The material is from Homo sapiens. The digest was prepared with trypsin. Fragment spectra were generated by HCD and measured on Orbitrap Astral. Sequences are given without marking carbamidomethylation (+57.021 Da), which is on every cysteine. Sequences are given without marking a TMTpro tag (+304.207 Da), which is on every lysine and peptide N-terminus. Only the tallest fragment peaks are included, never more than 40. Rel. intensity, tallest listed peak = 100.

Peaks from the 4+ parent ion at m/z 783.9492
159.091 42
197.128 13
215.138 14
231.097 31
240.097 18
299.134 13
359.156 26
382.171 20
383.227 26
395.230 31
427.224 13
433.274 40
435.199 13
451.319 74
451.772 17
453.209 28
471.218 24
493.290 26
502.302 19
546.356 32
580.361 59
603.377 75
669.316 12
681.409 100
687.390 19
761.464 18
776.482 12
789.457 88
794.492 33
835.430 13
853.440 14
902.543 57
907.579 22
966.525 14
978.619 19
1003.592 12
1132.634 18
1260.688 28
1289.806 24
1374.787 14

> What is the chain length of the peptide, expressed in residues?
24 residues long.

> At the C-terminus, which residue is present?
Lysine (K)

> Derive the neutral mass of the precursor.
Multiplying (m/z − 1.00728) by 4 gives a neutral mass of 3131.768 Da.

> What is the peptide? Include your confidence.
QIGWLTEQLPSGGTAPTLALLTEK
Estimated probability: 99%
Not ruled out: -

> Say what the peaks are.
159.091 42 Imm-W
197.128 13 int LT-H2O
215.138 14 int LT
231.097 31 int TE
240.097 18 ?
299.134 13 int PSGG
359.156 26 int TEQ
382.171 20 ?
383.227 26 int APTL
395.230 31 ?
427.224 13 ?
433.274 40 b1
435.199 13 ?
451.319 74 y1
451.772 17 ?
453.209 28 ?
471.218 24 int PSGGTA
493.290 26 ?
502.302 19 ?
546.356 32 b2
580.361 59 y2
603.377 75 b3
669.316 12 ?
681.409 100 y3
687.390 19 ?
761.464 18 a4
776.482 12 y4-H2O
789.457 88 b4
794.492 33 y4
835.430 13 ?
853.440 14 ?
902.543 57 b5
907.579 22 y5
966.525 14 ?
978.619 19 y6
1003.592 12 b6
1132.634 18 b7
1260.688 28 b8
1289.806 24 y9
1374.787 14 ?

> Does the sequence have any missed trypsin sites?
It has none.

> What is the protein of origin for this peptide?
Alpha-1-syntrophin (SNTA1, Q13424), residues 296 to 319.

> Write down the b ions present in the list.
b1, b2, b3, b4, b5, b6, b7 and b8.